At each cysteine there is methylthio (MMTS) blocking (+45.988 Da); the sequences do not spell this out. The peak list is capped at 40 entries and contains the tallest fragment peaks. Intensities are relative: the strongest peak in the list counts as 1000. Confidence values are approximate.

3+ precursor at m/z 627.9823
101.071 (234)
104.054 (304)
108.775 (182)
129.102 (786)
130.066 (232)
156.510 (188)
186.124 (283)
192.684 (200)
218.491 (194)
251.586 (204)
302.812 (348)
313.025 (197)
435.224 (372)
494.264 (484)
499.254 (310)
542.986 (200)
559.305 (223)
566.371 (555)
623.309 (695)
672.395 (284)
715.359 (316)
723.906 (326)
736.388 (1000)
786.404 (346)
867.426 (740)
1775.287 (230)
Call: AGKPVICATQMLESM(+15.99)IK (prob. 90%)
Modified residues: oxidation on M15; Calculated monoisotopic mass: 1880.9232 Da; Precursor error: +1.0 ppm; Matched intensity: 73%; Bond coverage: 7 of 16; Taxon: Homo sapiens; Order not shown by the fragments: A1-I6, T9-Q10, S14-K17
Ion assignments: 101.071 -> a2; 104.054 -> imm(M); 129.102 -> y1-H2O; 186.124 -> int GK; 435.224 -> b9-H2O^2; 494.264 -> y4; 499.254 -> b10-H2O^2; 559.305 -> y5-CH4SO; 566.371 -> b6; 623.309 -> y5; 672.395 -> y6-CH4SO; 715.359 -> b7; 736.388 -> y6; 786.404 -> b8; 867.426 -> y7

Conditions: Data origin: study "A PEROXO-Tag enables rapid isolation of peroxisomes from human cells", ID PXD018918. Sample: Homo sapiens. Sample conditions: strain: HEK293T; material: whole-cell lysate; extract: none (whole-cell digest); pool: Control-PEROXO and HA-PEROXO cells combined, high pH fractionated. Protease for the digest: trypsin. MS instrument: Q Exactive HF-X.